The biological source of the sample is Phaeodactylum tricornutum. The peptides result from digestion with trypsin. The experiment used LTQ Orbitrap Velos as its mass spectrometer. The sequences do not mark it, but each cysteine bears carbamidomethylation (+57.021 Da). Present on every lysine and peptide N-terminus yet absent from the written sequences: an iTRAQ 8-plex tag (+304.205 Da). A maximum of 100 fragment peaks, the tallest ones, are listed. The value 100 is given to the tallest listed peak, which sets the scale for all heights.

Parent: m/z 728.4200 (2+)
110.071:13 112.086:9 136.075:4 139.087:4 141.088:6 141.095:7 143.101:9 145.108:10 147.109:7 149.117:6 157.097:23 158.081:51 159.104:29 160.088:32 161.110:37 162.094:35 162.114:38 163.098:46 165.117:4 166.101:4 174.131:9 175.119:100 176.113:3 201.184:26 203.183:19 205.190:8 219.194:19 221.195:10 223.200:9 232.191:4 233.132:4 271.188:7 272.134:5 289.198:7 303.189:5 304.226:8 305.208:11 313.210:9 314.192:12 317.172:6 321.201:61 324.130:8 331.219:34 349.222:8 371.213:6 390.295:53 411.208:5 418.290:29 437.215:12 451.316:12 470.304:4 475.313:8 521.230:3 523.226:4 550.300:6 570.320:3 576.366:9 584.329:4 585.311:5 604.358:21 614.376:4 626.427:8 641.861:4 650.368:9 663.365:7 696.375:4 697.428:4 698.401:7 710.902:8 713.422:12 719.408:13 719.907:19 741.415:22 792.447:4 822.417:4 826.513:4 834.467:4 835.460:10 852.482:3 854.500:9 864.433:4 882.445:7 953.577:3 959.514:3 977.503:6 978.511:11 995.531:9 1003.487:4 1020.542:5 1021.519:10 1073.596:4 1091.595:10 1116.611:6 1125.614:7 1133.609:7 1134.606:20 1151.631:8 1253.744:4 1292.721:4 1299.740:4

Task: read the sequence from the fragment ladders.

The neutral mass is 1454.825 Da for the 2+ precursor at m/z 728.4200.

y ions: C-terminus first, starting mass water plus a proton (19.018):
y1 175.119: +156.101 = R
y2 331.219: +156.100 = R
y? 852.482: +521.263 = residues not identified by this step
From: last y ion; to: whole peptide (MH+); difference: 603.35 = a gap that fits L/I + W, after taking off the terminal +304.21 (order open)

Start at 1.007 (a proton) and follow the b series from the N-terminus:
b1 418.290: +417.283 = L/I with the terminal +304.21
b2 475.313: +57.023 = G
b3 604.358: +129.045 = E
b4 741.415: +137.057 = H
b5 854.500: +113.085 = L/I
b6 953.577: +99.077 = V
b8 1125.614: +172.037 = a gap that fits D + G (order open)
From the last b ion to the whole peptide (MH+ - H2O): 312.21 = maybe R + R

What the steps support is LGEHLV(172.037 Da)RR; they leave the rest open. Leu and Ile weigh the same, so both are written L.

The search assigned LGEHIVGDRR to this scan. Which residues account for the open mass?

Gap 172.037 -> GD (172.048)
The whole peptide comes to 1454.826 Da, against 1454.825 measured.

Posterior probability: 99%
Explained peaks: 175.119 -> y1; 331.219 -> y2; 852.482 -> y7; 418.290 -> b1; 475.313 -> b2; 604.358 -> b3; 741.415 -> b4; 854.500 -> b5; 953.577 -> b6; 1125.614 -> b8; 313.210 -> y2-H2O; 314.192 -> y2-NH3; 584.329 -> y5-H2O; 585.311 -> y5-NH3; 698.401 -> y6-NH3; 834.467 -> y7-H2O; 835.460 -> y7-NH3; 1020.542 -> y9-H2O; 1021.519 -> y9-NH3; 390.295 -> a1; 576.366 -> a3; 713.422 -> a4; 719.408 -> precursor-H2O++; 719.907 -> precursor-NH3++; 324.130 -> int GEH; 437.215 -> int GEHI; 110.071 -> immonium H; 112.086 -> immonium R-NH3